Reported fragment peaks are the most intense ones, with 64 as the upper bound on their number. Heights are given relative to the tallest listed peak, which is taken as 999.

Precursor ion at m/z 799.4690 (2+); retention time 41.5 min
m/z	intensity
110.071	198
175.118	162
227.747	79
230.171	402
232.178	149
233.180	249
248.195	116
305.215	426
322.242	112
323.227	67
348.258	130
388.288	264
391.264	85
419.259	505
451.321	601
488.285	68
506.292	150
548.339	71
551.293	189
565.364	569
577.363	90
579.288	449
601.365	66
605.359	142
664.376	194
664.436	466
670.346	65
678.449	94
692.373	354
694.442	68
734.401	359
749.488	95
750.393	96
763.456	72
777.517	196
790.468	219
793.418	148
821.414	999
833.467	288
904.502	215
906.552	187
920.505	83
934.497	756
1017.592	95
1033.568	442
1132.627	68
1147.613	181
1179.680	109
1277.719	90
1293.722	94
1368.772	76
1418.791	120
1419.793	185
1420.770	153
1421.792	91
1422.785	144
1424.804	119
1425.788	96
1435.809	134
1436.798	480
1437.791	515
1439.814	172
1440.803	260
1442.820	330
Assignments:
| m/z | ion |
|---|---|
| 451.321 | y1 |
| 565.364 | y2 |
| 664.436 | y3 |
| 777.517 | y4 |
| 906.552 | y5 |
| 1179.680 | y7 |
| 419.259 | b1 |
| 579.288 | b2 |
| 692.373 | b3 |
| 821.414 | b4 |
| 934.497 | b5 |
| 1033.568 | b6 |
| 1147.613 | b7 |
| 548.339 | y2-NH3 |
| 391.264 | a1 |
| 551.293 | a2 |
| 664.376 | a3 |
| 793.418 | a4 |
| 790.468 | parent-H2O^2+ |
| 305.215 | cleaved tag |
Assignment: (tmtpro)-NC(cam)IEIVNK(tmtpro), probability 99%
Elemental formula: C57[13C]14H122N14[15N]4O20S | Calculated monoisotopic mass: 1596.9155 Da | Explained intensity: 50% | Protein match: E3 UFM1-protein ligase 1 (UFL1, O94874) | Measured neutral mass: 1596.923 Da | Order taken from the database: none

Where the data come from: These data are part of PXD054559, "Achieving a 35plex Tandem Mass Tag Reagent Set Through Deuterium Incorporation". The sample is from Homo sapiens. Protease used: trypsin. Fragmentation by HCD.